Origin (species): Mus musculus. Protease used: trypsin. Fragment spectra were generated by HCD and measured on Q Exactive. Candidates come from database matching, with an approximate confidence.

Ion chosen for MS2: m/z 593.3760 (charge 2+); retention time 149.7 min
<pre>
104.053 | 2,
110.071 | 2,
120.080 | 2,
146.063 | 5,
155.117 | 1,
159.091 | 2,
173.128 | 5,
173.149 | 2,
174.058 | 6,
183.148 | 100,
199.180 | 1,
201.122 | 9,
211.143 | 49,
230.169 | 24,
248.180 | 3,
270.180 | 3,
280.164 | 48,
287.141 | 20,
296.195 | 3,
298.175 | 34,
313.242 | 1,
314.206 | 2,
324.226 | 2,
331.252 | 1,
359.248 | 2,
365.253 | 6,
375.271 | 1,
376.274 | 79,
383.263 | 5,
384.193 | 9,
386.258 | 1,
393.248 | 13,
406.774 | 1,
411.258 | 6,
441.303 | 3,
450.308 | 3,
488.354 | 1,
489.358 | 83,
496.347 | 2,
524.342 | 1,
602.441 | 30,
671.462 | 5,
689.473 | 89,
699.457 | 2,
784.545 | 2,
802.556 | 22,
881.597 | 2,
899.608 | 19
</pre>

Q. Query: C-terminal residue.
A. K, lysine.

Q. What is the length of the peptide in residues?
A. Its length is 8 residues.

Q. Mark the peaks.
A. 376.27 is y1 +K[TMT6plex], 489.36 is y2 +L, 602.44 is y3 +L, 689.47 is y4 +S, 802.56 is y5 +L, 899.61 is y6 +P, 450.31 is y6^2, 174.06 is b1 +[Acetyl]-M, 287.14 is b2 +L, 384.19 is b3 +P, 359.25 is y1-NH3, 671.46 is y4-H2O, 784.55 is y5-H2O, 881.60 is y6-H2O, 441.30 is y6-H2O^2, 146.06 is a1, 173.13 is internal LS-CO, 183.15 is internal LP-CO, 201.12 is internal LS, 211.14 is internal LP, 280.16 is internal PLS-H2O, 296.20 is internal LSL-H2O, 298.18 is internal PLS, 314.21 is internal LSL, 324.23 is internal LPL, 411.26 is internal LPLS, 524.34 is internal PLSLL, 104.05 is immonium M, 230.17 is whole tag

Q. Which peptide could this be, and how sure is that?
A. [Acetyl]-MLPLSLLK[TMT6plex]
Estimated probability: 99%
Runners-up: -

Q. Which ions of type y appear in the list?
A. y1, y2, y3, y4, y5 and y6.